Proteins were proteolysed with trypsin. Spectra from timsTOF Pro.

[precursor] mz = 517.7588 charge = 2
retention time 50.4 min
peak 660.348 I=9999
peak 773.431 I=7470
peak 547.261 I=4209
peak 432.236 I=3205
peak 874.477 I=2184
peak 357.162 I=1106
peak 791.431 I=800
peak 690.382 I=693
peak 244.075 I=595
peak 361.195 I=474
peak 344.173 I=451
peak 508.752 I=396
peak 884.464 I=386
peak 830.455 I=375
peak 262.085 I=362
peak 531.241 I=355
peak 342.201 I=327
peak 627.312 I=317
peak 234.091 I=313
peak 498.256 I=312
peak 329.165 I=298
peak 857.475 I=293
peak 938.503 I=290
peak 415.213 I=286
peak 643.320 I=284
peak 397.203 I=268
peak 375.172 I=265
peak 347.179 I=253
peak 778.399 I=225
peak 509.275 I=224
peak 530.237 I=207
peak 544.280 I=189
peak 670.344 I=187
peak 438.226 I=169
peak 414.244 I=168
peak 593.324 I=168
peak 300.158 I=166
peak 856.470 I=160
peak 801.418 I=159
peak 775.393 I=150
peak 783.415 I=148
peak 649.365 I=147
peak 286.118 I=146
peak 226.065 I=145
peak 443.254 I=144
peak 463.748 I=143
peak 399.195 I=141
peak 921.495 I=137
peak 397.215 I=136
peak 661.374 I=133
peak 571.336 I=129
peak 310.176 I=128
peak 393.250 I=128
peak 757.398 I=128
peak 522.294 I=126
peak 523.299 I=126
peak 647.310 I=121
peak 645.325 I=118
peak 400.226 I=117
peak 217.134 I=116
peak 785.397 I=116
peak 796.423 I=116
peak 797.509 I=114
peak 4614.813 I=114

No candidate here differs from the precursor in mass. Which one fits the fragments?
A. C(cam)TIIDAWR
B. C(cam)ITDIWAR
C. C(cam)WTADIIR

Candidate A.

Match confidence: 0.99
Fragment annotation: 234.091: a2 | 244.075: b2-18 | 262.085: b2 | 342.201: int(IID) | 344.173: y2-17 | 347.179: a3 | 357.162: b3-18 | 361.195: y2 | 375.172: b3 | 415.213: y3-17 | 432.236: y3 | 508.752: precursor-18^2 | 530.237: y4-17 | 547.261: y4 | 643.320: y5-17 | 660.348: y5 | 773.431: y6 | 856.470: y7-18 | 874.477: y7
Apparently also in the isolation window: PFTPAEVFK/2 at m/z 518.28, with 393.250: y3 | 522.294: y4 | 690.382: y6 | 791.431: y7 | 938.503: y8